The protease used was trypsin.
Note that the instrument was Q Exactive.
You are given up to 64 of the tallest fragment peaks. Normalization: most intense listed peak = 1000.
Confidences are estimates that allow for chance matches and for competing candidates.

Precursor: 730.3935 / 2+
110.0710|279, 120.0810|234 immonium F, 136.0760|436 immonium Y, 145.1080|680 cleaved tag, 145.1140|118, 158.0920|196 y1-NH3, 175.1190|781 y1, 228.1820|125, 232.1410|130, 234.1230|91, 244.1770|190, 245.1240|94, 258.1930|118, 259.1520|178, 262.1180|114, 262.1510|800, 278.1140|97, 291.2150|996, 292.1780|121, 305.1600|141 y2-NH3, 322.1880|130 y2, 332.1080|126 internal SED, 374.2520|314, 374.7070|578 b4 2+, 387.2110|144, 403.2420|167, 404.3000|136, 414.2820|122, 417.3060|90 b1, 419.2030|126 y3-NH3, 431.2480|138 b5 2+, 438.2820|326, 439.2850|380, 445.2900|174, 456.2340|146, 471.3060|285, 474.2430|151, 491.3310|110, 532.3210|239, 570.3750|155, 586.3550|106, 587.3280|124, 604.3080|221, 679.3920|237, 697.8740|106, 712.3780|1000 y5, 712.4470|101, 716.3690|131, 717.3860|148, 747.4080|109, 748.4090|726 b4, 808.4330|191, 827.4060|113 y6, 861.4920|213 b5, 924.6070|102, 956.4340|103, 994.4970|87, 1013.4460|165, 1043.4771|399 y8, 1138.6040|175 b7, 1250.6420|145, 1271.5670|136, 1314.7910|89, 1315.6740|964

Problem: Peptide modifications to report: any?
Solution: Yes. On the peptide: an iTRAQ 4-plex tag on the N-terminus and an iTRAQ 4-plex tag on K1.

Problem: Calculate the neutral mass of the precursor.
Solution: 1458.772 Da, i.e. (m/z − 1.00728) × 2.

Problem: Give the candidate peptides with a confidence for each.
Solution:
* (+144.10)-K(+144.10)SEDLYNFR (prob. 99%)